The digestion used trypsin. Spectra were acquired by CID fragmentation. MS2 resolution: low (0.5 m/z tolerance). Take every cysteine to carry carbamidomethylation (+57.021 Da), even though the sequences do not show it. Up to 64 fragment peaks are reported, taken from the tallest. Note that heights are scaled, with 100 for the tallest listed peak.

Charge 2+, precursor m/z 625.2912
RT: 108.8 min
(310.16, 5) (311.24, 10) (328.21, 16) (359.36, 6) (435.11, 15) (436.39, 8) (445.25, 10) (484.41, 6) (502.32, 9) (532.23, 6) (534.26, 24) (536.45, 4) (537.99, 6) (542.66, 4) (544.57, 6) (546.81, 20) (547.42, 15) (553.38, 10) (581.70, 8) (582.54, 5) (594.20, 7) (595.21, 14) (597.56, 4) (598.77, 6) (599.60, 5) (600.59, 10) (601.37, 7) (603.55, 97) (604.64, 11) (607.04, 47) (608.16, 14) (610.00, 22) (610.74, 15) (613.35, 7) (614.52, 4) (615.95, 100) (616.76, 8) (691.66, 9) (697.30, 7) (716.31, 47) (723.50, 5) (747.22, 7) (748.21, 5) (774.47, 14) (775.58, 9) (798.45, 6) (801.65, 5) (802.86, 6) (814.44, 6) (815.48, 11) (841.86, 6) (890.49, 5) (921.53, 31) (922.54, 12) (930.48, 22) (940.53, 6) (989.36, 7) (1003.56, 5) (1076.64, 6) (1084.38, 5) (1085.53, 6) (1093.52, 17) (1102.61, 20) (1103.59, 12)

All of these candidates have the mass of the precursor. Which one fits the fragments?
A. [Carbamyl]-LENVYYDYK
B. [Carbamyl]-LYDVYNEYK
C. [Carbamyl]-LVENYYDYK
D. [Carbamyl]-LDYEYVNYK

It's B: [Carbamyl]-LYDVYNEYK. Matched b and y ion counts: 5 for A, 12 for B, 5 for C and 7 for D.

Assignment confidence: 0.90
Peak assignments: y2 = 310.16; b3 = 435.11; b4 = 534.26; y8²⁺ = 547.42; y4 = 553.38; parent-H2O²⁺ = 615.95; b5 = 697.30; y5 = 716.31; y6-NH3 = 798.45; y6 = 815.48; y7 = 930.48; b7 = 940.53; b8-H2O = 1085.53; y8 = 1093.52